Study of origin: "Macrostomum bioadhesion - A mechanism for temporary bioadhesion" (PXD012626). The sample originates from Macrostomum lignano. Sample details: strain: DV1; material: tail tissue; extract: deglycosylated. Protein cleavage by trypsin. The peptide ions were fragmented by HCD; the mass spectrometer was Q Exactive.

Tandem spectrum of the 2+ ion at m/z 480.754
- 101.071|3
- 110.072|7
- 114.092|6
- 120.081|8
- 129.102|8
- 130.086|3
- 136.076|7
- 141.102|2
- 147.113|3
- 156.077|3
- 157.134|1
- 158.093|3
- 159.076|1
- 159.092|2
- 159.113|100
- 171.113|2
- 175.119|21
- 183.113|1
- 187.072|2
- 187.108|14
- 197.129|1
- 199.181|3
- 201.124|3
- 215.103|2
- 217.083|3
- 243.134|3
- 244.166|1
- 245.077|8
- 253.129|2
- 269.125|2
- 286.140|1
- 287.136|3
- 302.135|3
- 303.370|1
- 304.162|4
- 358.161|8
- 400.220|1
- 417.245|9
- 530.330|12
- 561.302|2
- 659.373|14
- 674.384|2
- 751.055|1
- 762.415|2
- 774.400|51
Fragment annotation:
175.12 → y1
304.16 → y2
417.25 → y3
530.33 → y4
659.37 → y5
774.40 → y6
187.11 → b2
302.14 → b3
158.09 → y1-NH3
287.14 → y2-NH3
400.22 → y3-NH3
159.11 → a2
215.10 → int(VD)
217.08 → int(DE-CO)
243.13 → int(EL)
245.08 → int(DE)
358.16 → int(DEL)
Sequences that fit:
1. SVDELIER (near certain)
Monoisotopic mass: 959.4924 Da | Bonds covered: 6 of 7 | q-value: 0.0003 | Stretches of unproven order: S1-V2